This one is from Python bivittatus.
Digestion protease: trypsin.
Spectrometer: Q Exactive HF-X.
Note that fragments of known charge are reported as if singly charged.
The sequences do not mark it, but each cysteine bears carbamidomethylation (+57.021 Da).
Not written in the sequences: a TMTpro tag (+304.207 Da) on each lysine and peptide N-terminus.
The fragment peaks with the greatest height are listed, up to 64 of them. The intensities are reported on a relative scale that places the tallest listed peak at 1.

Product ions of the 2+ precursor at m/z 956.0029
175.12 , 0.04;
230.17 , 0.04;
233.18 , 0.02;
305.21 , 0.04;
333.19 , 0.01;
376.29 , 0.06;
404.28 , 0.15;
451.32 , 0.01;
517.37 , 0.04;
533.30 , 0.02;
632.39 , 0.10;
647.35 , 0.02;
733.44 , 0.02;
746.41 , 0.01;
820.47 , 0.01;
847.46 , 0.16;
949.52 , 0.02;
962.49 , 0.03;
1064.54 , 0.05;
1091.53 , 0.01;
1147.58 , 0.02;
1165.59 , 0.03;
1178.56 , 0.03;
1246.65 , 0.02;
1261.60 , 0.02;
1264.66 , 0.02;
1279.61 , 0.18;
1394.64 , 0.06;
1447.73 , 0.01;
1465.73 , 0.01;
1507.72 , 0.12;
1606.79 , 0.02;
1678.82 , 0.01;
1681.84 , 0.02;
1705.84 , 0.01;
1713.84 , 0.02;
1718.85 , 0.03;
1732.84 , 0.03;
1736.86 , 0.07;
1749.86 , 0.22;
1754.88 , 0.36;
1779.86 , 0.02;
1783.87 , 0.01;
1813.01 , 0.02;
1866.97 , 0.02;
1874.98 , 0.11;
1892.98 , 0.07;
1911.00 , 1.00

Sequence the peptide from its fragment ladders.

The precursor at m/z 956.0029 with charge 2+ has a neutral mass of 1909.991 Da.

y series read C-terminus first; origin at water plus a proton (19.018):
y1 175.12: +156.10 = R
y3 333.19: +158.07 = a gap that could be A + S, or G + T
y5 533.30: +200.11 = a gap that could be L/I + S, or T + V
y6 647.35: +114.05 = N
y7 746.41: +99.06 = V
y8 847.46: +101.05 = T
y9 962.49: +115.03 = D
y10 1091.53: +129.04 = E
y11 1178.56: +87.03 = S
y12 1279.61: +101.05 = T
y13 1394.64: +115.03 = D
y14 1507.72: +113.08 = L/I
Subtracting the last y ion from MH+: 403.28 = V with the terminal +304.21

The b ladder begins at 1.007 (a proton) and is read from the N-terminus:
b1 404.28: +403.27 = V with the terminal +304.21
b2 517.37: +113.09 = L/I
b3 632.39: +115.02 = D
b4 733.44: +101.05 = T
b5 820.47: +87.03 = S
b6 949.52: +129.05 = E
b7 1064.54: +115.02 = D
b8 1165.59: +101.05 = T
b9 1264.66: +99.07 = V
b11 1465.73: +201.07 = a gap that could be N + S

Given the precursor mass, the b ion at 1465.73 and the y ion at 533.30 break bonds that are 87.02 apart: S
Given the precursor mass, the b ion at 1465.73 and the y ion at 333.19 break bonds that are 113.09 apart: L/I

These steps get as far as VLDTSEDTVNSL[158.07 Da]R, leaving the gaps open. I and L are not distinguished.

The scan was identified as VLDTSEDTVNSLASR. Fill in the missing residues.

158.07 = AS (calculated 158.069)
Total: 1909.992 Da calculated, 1909.991 Da from the precursor.

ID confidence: secure
Ion assignments: 175.12 y1 | 305.21 whole tag | 333.19 y3 | 376.29 a1 | 404.28 b1 | 517.37 b2 | 533.30 y5 | 632.39 b3 | 647.35 y6 | 733.44 b4 | 746.41 y7 | 820.47 b5 | 847.46 y8 | 949.52 b6 | 962.49 y9 | 1064.54 b7 | 1091.53 y10 | 1147.58 b8-H2O | 1165.59 b8 | 1178.56 y11 | 1246.65 b9-H2O | 1261.60 y12-H2O | 1264.66 b9 | 1279.61 y12 | 1394.64 y13 | 1447.73 b11-H2O | 1465.73 b11 | 1507.72 y14 | 1911.00 p